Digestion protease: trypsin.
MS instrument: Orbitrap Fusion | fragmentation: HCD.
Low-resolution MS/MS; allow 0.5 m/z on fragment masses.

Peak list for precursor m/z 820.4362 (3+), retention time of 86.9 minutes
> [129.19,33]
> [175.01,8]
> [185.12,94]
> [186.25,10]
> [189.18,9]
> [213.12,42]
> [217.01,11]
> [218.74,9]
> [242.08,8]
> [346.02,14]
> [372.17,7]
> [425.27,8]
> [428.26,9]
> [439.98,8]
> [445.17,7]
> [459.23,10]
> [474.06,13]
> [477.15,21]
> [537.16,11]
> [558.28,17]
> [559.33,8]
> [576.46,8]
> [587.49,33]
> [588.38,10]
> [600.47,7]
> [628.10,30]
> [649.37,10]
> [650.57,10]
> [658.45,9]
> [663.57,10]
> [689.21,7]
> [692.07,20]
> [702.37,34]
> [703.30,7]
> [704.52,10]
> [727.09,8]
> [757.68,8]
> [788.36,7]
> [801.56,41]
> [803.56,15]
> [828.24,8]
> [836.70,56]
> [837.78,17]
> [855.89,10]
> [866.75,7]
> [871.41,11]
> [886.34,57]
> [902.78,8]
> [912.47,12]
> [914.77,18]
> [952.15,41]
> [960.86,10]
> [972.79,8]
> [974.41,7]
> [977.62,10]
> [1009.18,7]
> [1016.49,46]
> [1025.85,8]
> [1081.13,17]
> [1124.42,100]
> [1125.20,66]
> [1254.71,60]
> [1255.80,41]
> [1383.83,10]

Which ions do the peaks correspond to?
{"175.01": "y1 +R", "587.49": "y5", "702.37": "y6 +D", "801.56": "y7 +V", "914.77": "y8 +L", "1254.71": "y12", "628.10": "y12 2+", "692.07": "y13 2+ +K", "757.68": "y14 2+ +M", "836.70": "y16 2+ +AS", "886.34": "y17 2+ +V", "1016.49": "y19 2+ +EM", "1124.42": "y21 2+ +SE", "213.12": "b2 +LV", "558.28": "b5 +SEE", "689.21": "b6 +M", "788.36": "b7 +V", "185.12": "a2", "474.06": "y4 or b9 2+", "559.33": "b5 isotope", "588.38": "y5 isotope", "703.30": "y6 isotope", "1255.80": "y12 isotope"}

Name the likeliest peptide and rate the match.
LVSEEMVASMKPGSVLVDLAVER (confidence 99%)